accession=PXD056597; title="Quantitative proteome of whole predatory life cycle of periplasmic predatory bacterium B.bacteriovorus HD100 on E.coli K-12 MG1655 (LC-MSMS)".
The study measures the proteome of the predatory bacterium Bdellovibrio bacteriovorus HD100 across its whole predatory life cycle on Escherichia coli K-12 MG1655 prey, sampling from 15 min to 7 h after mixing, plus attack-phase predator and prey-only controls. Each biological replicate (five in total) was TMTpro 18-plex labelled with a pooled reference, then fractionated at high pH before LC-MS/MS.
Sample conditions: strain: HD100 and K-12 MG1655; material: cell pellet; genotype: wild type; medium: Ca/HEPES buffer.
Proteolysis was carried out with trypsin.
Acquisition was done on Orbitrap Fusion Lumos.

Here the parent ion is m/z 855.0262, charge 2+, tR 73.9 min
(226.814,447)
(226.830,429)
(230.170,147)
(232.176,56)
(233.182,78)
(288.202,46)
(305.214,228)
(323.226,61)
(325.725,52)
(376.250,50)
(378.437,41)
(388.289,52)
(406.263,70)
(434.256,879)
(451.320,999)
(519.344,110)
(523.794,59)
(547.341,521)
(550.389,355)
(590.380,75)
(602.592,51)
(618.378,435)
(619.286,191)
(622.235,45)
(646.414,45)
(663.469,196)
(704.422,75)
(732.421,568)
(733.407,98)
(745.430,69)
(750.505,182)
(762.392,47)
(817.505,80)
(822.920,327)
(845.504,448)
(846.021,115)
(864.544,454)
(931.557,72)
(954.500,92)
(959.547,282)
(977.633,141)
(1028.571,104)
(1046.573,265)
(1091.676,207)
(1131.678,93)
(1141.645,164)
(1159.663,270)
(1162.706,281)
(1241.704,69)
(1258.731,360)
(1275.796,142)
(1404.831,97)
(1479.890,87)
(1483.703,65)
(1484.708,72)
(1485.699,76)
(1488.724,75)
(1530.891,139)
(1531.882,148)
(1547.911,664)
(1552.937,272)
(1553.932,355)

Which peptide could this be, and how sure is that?
(tmtpro)-EIANINSLVK(tmtpro) (very strong)

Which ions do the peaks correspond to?
305.214 (cleaved tag), 406.263 (a1), 434.256 (b1), 451.320 (y1), 519.344 (a2), 547.341 (b2), 550.389 (y2), 590.380 (a3), 618.378 (b3), 663.469 (y3), 704.422 (a4), 732.421 (b4), 750.505 (y4), 817.505 (a5), 845.504 (b5), 846.021 (p-H2O++), 864.544 (y5), 931.557 (a6), 959.547 (b6), 977.633 (y6), 1028.571 (b7-H2O), 1046.573 (b7), 1091.676 (y7), 1141.645 (b8-H2O), 1159.663 (b8), 1162.706 (y8), 1241.704 (b9-NH3), 1258.731 (b9), 1275.796 (y9)

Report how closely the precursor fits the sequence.
Since the calculated m/z is 855.0263, the error works out to -0.1 ppm.

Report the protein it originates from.
Putative dehydrogenase (Bd3160, Q6MIJ6), residues 99 to 108.

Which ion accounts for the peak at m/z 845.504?
m/z 845.504 is due to b5, that is, the first 5 residues (EIANI), charge 1+.

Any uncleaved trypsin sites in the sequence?
Missed sites: 0.